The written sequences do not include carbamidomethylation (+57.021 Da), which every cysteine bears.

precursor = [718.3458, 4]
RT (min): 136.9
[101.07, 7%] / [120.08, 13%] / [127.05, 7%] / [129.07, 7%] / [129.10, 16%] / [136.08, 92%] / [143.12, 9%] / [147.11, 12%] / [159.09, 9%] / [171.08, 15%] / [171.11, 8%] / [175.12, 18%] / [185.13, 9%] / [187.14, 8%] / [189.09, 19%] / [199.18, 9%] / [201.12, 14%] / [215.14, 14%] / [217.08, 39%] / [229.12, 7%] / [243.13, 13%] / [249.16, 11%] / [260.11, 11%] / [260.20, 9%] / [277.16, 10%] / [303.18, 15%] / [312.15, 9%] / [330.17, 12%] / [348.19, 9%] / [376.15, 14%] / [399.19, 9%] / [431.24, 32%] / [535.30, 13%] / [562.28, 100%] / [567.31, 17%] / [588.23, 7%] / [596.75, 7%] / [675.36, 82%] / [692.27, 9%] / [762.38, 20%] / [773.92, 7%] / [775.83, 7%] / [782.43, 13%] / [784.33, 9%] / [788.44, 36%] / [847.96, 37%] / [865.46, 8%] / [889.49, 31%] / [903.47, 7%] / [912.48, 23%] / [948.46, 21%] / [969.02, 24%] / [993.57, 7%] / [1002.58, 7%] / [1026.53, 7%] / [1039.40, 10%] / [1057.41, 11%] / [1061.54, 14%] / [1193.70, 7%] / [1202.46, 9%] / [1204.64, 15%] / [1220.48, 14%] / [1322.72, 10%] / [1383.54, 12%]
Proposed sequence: GDSGLSHSDNSYYLAVSDLTLLMQQR
Est. probability: 99%
Mods: none | Chemical formula: C122H192N34O44S | Mass error: -0.4 ppm | Cleavages seen: 13 of 25 | Source protein: Cytochrome P450 4B1 (Cyp4b1, Q64462) | Protein positions: 200-225 | Organism: Mus musculus | Observed mass: 2869.354 Da | Order not shown by the fragments: G1-S11, L14-A15, S17-D18
Fragment matches:
immonium Q 101.07
immonium Y 136.08
int. GL-CO 143.12
int. GL 171.11
y1 175.12
int. LA 185.13
int. LT-CO 187.14
int. LS 201.12
int. LT 215.14
int. DL 229.12
int. YL-CO 249.16
int. MQ 260.11
int. YL 277.16
y2 303.18
int. YLA 348.19
y3 431.24
y4 562.28
y5 675.36
b13²⁺ 692.27
b15-NH3²⁺ 775.83
b15²⁺ 784.33
y6 788.44
y7 889.49
y8 1002.58
b11-H2O 1039.40
b11 1057.41
y10 1204.64
b12 1220.48
b13 1383.54
Likely also present: TDLEMQIESLKEELAYLK [z=3] - y1 147.11, b2 217.08, y2 260.20, b3 330.17, y7 865.46, y8 993.57, y11 1322.72

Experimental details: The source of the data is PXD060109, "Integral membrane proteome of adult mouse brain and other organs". This one is from Mus musculus. Conditions of this sample: genotype: wild type; material: lung; extract: integral membrane fraction (carbonate-extracted); time: adult. Proteolytic enzyme: trypsin.